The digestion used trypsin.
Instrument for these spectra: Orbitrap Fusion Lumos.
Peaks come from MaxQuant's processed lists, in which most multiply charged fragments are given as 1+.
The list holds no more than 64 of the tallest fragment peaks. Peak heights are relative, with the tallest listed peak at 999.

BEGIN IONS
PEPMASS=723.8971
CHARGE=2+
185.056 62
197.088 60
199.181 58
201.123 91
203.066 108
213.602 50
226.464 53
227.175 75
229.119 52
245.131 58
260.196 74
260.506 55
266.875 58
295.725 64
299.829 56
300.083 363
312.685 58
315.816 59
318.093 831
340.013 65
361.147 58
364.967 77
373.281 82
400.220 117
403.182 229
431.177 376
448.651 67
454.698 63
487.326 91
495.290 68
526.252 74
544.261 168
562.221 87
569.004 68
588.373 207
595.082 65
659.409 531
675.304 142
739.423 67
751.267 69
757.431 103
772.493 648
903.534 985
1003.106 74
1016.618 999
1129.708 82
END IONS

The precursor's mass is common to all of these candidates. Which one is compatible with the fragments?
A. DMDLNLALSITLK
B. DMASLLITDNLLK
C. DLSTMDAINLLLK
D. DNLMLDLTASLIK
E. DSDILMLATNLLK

Choose E, DSDILMLATNLLK. Matched b and y ions by option: 1 for A, 3 for B, 3 for C, 2 for D and 14 for E.

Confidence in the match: 99%
Labelled peaks:
185.056  b2-H2O
199.181  internal IL-CO
201.123  internal DI-CO
203.066  b2
227.175  internal IL
229.119  internal DI
245.131  internal LM
260.196  y2
300.083  b3-H2O
318.093  b3
373.281  y3
400.220  internal LATN
403.182  a4
431.177  b4
487.326  y4
526.252  b5-H2O
544.261  b5
588.373  y5
659.409  y6
675.304  b6
772.493  y7
903.534  y8
1016.618  y9
1129.708  y10